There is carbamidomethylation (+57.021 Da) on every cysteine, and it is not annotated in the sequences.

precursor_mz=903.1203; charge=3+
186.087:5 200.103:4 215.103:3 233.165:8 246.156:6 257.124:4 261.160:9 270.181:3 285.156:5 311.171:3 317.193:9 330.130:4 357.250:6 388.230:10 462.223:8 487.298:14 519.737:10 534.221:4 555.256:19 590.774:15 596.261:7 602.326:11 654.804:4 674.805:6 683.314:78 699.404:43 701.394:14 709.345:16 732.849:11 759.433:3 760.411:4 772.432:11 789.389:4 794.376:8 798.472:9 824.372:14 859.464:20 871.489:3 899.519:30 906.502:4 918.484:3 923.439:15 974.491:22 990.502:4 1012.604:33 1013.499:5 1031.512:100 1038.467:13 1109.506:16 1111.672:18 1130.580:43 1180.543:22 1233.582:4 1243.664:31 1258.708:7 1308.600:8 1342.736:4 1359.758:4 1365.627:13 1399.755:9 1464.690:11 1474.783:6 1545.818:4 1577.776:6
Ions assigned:
| m/z | ion |
|---|---|
| 186.087 | int. QG |
| 200.103 | int. AQ |
| 215.103 | int. DV |
| 246.156 | y2 |
| 257.124 | int. AQG |
| 270.181 | int. GVL |
| 285.156 | int. QGV |
| 317.193 | y3 |
| 330.130 | int. DVD |
| 388.230 | y4 |
| 462.223 | b8 2+ |
| 487.298 | y5 |
| 519.737 | b9 2+ |
| 555.256 | b10 2+ |
| 590.774 | b11 2+ |
| 596.261 | b5 |
| 602.326 | y6 |
| 654.804 | b12 2+ |
| 674.805 | b13-NH3 2+ |
| 683.314 | b13 2+ |
| 701.394 | y7 |
| 709.345 | b6 |
| 732.849 | b14 2+ |
| 772.432 | y8 |
| 789.389 | b15 2+ |
| 824.372 | b7 |
| 859.464 | y9 |
| 923.439 | b8 |
| 974.491 | y10 |
| 1013.499 | y11-H2O |
| 1031.512 | y11 |
| 1038.467 | b9 |
| 1109.506 | b10 |
| 1130.580 | y12 |
| 1180.543 | b11 |
| 1243.664 | y13 |
| 1308.600 | b12 |
| 1342.736 | y14 |
| 1365.627 | b13 |
| 1399.755 | y15 |
| 1464.690 | b14 |
| 1577.776 | b15 |
Leading candidate: HACNLLDVDAAQGVLVGDSAVDVAAAR, probability 99%
Mods: only the fixed ones; Molecular formula: C113H187N35O40S; Monoisotopic mass: 2706.3395 Da; Matched intensity: 75%; Bonds covered: 21 of 26; Protein: Phosphoglycolate phosphatase, plasmid (cbbZP, P40853); Residues: 158-184; Organism: Cupriavidus necator; Neutral mass: 2706.339 Da; Stretches of unproven order: H1-L5, A26-R27
Likely also present: LFADTM(+15.99)VITVPASSPIK, charge 2, m/z 903.49; its peaks: b2 261.160, y3 357.250, y7 699.404, b7 794.376, y8 798.472, y9 899.519, y10 1012.604, y11 1111.672, y12 1258.708, y13 1359.758, y14 1474.783, y15 1545.818

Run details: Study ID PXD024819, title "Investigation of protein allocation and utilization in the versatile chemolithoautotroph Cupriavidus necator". Organism: Cupriavidus necator H16. The study asks how the chemolithoautotroph Cupriavidus necator H16 allocates its proteome across growth conditions. Cells were grown in chemostats limited by fructose, formate, succinate or ammonium, with the dilution (growth) rate raised stepwise from 0.05 to 0.25 per hour. Steady-state proteomes were quantified label-free and used to constrain a resource balance analysis model. Sample details: strain: H16 (DSM 428); genome: GCA_000009285.2; material: whole cells; setting: chemostat steady state; medium: minimal medium, ammonium limitation (fructose carbon source); dilution rate: 0.20 per hour. Enzyme: trypsin. Recorded with HCD fragmentation (instrument: Q Exactive HF).